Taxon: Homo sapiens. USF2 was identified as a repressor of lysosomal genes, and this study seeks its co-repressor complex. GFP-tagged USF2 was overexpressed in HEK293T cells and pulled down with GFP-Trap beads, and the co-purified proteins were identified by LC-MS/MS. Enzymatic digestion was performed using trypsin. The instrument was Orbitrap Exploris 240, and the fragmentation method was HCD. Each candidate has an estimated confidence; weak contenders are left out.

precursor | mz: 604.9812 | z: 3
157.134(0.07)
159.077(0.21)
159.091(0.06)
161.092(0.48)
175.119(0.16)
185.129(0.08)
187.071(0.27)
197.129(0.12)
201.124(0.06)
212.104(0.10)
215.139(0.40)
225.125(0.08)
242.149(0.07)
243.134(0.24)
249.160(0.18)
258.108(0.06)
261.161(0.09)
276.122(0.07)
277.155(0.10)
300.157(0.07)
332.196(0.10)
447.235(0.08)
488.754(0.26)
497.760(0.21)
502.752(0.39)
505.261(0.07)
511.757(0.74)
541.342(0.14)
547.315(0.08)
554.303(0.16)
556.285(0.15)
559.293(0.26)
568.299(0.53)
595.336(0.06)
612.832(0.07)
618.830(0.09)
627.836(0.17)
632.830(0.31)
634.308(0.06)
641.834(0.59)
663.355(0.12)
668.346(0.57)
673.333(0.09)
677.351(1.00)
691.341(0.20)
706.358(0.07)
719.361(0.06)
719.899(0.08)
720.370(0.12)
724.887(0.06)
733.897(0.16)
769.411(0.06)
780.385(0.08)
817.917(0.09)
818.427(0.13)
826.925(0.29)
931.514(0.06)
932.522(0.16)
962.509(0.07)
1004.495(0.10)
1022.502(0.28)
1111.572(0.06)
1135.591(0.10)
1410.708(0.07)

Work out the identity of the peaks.
161.092 -> y2 | 276.122 -> y3 | 243.134 -> b2 | 691.341 -> b5 | 1022.502 -> b8 | 511.757 -> b8++ | 1135.591 -> b9 | 568.299 -> b9++ | 641.834 -> b10++ | 677.351 -> b11++ | 733.897 -> b12++ | 769.411 -> b13++ | 826.925 -> b14++ | 258.108 -> y3-H2O | 225.125 -> b2-H2O | 673.333 -> b5-H2O | 1004.495 -> b8-H2O | 502.752 -> b8-H2O++ | 559.293 -> b9-H2O++ | 632.830 -> b10-H2O++ | 668.346 -> b11-H2O++ | 724.887 -> b12-H2O++ | 817.917 -> b14-H2O++ | 215.139 -> a2 | 157.134 -> internal AI-CO | 159.077 -> internal AD-CO | 185.129 -> internal AI | 187.071 -> internal AD | 249.160 -> internal LY-CO | 261.161 -> internal LF | 277.155 -> internal LY | 300.157 -> internal IAD | 332.196 -> internal LFA

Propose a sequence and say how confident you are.
ELYERPPHLFAIADAA
Est. probability: 99%

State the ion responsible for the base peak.
At m/z 677.351: b11++, corresponding to the first 11 residues (ELYERPPHLFA), charge 2+.

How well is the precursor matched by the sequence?
The calculated m/z equals 604.9808; accordingly, the error equals +0.6 ppm.

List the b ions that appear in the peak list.
b2, b5, b8, b9, b10, b11, b12, b13 and b14.

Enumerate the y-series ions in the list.
y2 and y3.